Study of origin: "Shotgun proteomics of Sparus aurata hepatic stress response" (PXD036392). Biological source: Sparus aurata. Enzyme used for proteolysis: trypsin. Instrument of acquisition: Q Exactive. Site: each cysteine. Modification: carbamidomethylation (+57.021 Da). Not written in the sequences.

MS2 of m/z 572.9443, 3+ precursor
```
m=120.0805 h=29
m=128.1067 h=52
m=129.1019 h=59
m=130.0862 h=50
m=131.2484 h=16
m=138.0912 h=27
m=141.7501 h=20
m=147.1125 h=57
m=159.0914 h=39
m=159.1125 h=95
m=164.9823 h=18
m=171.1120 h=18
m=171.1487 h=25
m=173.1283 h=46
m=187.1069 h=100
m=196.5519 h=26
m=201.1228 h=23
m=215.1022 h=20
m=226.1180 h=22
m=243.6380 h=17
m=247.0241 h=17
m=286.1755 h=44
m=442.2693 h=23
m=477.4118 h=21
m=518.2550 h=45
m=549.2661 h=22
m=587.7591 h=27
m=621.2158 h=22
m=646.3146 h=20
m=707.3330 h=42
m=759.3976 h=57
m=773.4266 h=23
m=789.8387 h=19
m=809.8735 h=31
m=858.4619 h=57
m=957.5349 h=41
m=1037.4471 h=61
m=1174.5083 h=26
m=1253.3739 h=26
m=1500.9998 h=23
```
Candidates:
#1 VTTQLHGSADSASWEK (prob. 90%)
Modifications: none
Formula: C73H113N21O27
Share of listed intensity explained: 32%
Backbone bonds with an ion: 6 of 15
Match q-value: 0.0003
Source protein: Cytosol aminopeptidase (LAP3, A0A671YJU8)
Location: 172-187
Taxon: Sparus aurata
Interpreted peaks:
y1-H2O+ 129.1019
y1-NH3+ 130.0862
y1+ 147.1125
imm(W) 159.0914
a2+ 173.1283
b2+ 201.1228
y4+ 549.2661
y11++ 587.7591
y6+ 707.3330
y10+ 1037.4471
y11+ 1174.5083